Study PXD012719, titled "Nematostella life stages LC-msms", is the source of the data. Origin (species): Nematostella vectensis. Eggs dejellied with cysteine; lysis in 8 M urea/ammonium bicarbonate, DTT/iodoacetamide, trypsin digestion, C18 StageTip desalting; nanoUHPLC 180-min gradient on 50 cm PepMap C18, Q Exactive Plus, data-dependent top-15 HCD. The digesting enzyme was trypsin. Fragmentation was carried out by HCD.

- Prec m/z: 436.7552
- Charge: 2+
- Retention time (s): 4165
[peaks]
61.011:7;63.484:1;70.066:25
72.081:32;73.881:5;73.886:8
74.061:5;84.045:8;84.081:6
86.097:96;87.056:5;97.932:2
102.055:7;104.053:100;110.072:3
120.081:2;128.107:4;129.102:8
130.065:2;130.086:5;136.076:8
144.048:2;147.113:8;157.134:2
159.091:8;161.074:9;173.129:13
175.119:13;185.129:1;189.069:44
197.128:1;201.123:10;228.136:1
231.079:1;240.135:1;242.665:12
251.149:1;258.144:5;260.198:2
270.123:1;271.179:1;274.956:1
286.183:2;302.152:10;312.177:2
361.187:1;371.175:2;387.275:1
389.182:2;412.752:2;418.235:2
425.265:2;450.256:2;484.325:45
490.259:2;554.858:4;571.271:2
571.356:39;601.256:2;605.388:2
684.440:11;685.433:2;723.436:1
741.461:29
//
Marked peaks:
175.119: y1
387.275: y3
484.325: y4
242.665: y4^2+
571.356: y5
286.183: y5^2+
684.440: y6
741.461: y7
189.069: b2
302.152: b3
389.182: b4
271.179: y2-17
371.175: b4-18
161.074: a2
361.187: a4
173.129: internal-LS-28
197.128: internal-PV
201.123: internal-LS
240.135: internal-GLS-18
258.144: internal-GLS
70.066: immonium P
72.081: immonium V
86.097: immonium L/I
104.053: immonium M
First choice: MGLSPVLR [99%]
PTMs: none
Elemental formula: C38H69N11O10S
Calculated mass: 871.4950 Da
Matched intensity: 78%
Protein match: Ribose-5-phosphate isomerase (NEMVEDRAFT_v1g247895, A7SX61)
Residues: 155-162
Taxon: Nematostella vectensis
Precursor neutral mass: 871.496 Da
Residues whose order the peaks leave open: V6-L7